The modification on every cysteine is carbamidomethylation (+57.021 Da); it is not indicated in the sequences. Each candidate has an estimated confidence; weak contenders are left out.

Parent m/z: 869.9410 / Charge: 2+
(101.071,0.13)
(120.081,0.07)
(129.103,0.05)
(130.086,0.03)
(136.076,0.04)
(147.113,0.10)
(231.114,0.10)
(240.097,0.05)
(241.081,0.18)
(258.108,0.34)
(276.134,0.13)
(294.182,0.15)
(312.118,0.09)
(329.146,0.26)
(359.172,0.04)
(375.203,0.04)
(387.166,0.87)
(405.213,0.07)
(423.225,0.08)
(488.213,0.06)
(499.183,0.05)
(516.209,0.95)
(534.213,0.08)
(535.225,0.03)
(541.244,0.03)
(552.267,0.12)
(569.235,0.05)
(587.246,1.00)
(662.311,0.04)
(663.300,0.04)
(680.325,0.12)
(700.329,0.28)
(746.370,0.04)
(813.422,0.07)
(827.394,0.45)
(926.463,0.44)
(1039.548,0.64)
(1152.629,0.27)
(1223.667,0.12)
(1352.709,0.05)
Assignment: (-17.03)-QFQEAIIVFQEEFK
ID confidence: firm, 99%
Theoretical neutral mass: 1737.8614 Da; Mass error: +3.5 ppm; Explained intensity: 94%; Bonds covered: 11 of 13; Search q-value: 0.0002; Protein: Tetraspanin-8 (TSPAN8, P19075); Species: Homo sapiens; Residues the ladder does not order: Q1-Q3
Peak identities:
101.071 Q immonium
120.081 F immonium
129.103 y1-H2O+
130.086 y1-NH3+
147.113 y1+
231.114 a2+
240.097 int QE-H2O
258.108 int QE
276.134 int FQ
294.182 y2+
329.146 int QEA
359.172 a3+
375.203 int VFQ
387.166 b3+
405.213 y3-H2O+
423.225 y3+
488.213 a4+
499.183 b4-NH3+
516.209 b4+
552.267 y4+
569.235 b5-H2O+
587.246 b5+
662.311 y5-H2O+
663.300 y5-NH3+
680.325 y5+
700.329 b6+
813.422 b7+
827.394 y6+
926.463 y7+
1039.548 y8+
1152.629 y9+
1223.667 y10+
1352.709 y11+

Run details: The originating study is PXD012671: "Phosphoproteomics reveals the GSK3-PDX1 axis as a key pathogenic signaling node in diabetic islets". Organisms in this study: Homo sapiens and Mus musculus. Conditions of this sample: material: pancreatic islets. The peptides result from digestion with trypsin. Acquisition details: instrument Q Exactive, fragmentation HCD.